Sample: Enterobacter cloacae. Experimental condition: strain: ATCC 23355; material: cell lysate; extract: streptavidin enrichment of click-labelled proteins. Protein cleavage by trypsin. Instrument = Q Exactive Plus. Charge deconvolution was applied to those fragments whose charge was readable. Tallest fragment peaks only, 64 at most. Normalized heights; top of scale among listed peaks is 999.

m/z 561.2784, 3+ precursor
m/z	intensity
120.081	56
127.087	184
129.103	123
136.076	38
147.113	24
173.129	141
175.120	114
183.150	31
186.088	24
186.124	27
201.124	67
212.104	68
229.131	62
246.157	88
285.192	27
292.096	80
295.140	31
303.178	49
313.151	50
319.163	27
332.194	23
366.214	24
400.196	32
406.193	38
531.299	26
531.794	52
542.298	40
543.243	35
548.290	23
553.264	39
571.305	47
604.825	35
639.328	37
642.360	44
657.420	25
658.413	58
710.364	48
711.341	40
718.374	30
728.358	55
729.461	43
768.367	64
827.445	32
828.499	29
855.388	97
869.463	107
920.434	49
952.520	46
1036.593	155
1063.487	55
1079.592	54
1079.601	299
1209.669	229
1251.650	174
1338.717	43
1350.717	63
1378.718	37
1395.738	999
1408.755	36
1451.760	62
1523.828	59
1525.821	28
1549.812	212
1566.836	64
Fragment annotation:
120.081 → immonium F
129.103 → y1-H2O
136.076 → immonium Y
147.113 → y1
319.163 → y3
400.196 → b3
406.193 → y4
553.264 → y5
639.328 → b6-H2O
710.364 → b7-H2O
711.341 → y7
768.367 → y8
827.445 → b8
855.388 → y9
Best hit: YVHVGTAVSGGTFSGDK [90%]
Modified residues: none | Molecular formula: C74H112N20O25 | Calculated monoisotopic mass: 1680.8107 Da | Intensity explained: 14% | Backbone bonds with an ion: 8 of 16 | Measured neutral mass: 1680.813 Da | Residues the ladder does not order: Y1-H3, V4-V8, G11-T12, G15-D16